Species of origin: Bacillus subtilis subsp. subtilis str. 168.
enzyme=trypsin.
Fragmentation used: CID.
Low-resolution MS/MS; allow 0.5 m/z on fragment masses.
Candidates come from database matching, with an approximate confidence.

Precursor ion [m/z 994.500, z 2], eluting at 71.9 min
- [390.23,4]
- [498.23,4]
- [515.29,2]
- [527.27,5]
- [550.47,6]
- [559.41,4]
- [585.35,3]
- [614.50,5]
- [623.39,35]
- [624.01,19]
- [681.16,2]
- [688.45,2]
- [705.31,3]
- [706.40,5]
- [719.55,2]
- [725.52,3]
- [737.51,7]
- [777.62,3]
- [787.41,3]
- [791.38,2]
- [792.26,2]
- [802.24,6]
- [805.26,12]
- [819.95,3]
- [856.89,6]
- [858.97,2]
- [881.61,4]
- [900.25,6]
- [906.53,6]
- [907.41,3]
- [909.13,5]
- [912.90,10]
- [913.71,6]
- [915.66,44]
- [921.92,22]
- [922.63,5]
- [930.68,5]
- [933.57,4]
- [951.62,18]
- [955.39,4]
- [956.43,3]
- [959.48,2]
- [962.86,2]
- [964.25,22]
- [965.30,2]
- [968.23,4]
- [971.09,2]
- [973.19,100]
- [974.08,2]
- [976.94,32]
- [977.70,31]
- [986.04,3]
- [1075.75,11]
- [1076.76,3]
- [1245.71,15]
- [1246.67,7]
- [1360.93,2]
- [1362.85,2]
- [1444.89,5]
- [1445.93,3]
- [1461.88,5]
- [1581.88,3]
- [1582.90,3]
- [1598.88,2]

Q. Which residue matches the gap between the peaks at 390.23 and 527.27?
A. A residue mass of 137.06, that of histidine (H), matches the observed gap of 137.04.

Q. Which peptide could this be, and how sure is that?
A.
1. [Carbamyl]-DLNEIDGIGHRVVHGGEK	very likely

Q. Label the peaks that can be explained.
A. y4 390.23; b4-NH3 498.23; b4 515.29; y5 527.27; y12++ 623.39; y13++ 681.16; y14++ 737.51; y15++ 802.24; y8 881.61; y17++ 915.66; b17++ 921.92; y10 1075.75; y10 iso1 1076.76; y12 or b11-H2O 1245.71; y13 1360.93; b12 1362.85; b13-NH3 1444.89; b13-NH3 iso1 1445.93; b13 1461.88; b14-NH3 1581.88; b14-NH3 iso1 1582.90; b14 1598.88

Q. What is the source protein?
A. Acetate kinase (ackA, P37877), residues 79 to 96.

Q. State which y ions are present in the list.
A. y4, y5, y8, y10, y12, y13, y14, y15 and y17.

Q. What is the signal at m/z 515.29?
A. m/z 515.29 is labelled b4, which refers to the first 4 residues (DLNE), charge 1+.